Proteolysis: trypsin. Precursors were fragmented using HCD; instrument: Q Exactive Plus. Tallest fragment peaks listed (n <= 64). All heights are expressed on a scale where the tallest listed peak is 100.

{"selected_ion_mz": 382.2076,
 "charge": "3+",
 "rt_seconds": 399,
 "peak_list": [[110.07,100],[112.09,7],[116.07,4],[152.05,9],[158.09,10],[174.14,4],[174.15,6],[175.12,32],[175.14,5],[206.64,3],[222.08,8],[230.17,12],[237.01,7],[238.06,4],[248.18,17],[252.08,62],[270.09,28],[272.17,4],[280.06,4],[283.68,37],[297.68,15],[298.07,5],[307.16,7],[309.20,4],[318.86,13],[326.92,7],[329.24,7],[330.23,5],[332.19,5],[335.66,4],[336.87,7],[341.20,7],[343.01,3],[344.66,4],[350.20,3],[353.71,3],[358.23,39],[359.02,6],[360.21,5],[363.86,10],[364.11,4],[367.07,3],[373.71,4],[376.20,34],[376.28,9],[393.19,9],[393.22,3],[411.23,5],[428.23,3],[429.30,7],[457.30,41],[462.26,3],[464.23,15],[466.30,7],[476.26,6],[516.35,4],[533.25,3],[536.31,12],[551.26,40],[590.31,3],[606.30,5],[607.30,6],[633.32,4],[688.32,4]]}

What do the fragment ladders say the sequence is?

The precursor ion (m/z 382.2076, charge 3+) has a neutral mass of 1143.601 Da.

From the C-terminus, the y series, with water plus one proton (19.018) as its origin:
y1 175.12: +156.10 = R
y3 393.19: +218.07 = a gap that fits A + M(+15.99), or M + S (order open)
y4 464.23: +71.04 = A
y5 551.26: +87.03 = S
y6 688.32: +137.06 = H
Last y -> MH+ (whole peptide): 456.29 = a gap that fits A + R, or L/I + N, or Q + V, after taking off the terminal +229.16 (order open)

We read the b series from the N-terminus, starting from a proton (1.007):
b1 358.23: +357.22 = Q with the terminal +229.16
b2 457.30: +99.07 = V

Partial sequence: (tmt)-QVHSA{218.07}R.

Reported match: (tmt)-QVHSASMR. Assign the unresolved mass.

218.07: SM, 218.073 by calculation
Whole peptide: calculated 1143.602 Da, measured 1143.601.

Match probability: 99%
Identified fragments:
110.07 Imm-H
457.30 b2
551.26 y5
358.23 b1
376.20 p-18^3
175.12 y1
464.23 y4
297.68 b3^2
230.17 cleaved tag
158.09 y1-17
393.19 y3
341.20 b4^2
112.09 Imm-R-17
429.30 a2
411.23 b6-18^2
330.23 a1
332.19 b4-18^2
344.66 y6^2
688.32 y6
335.66 y6-18^2
533.25 y5-18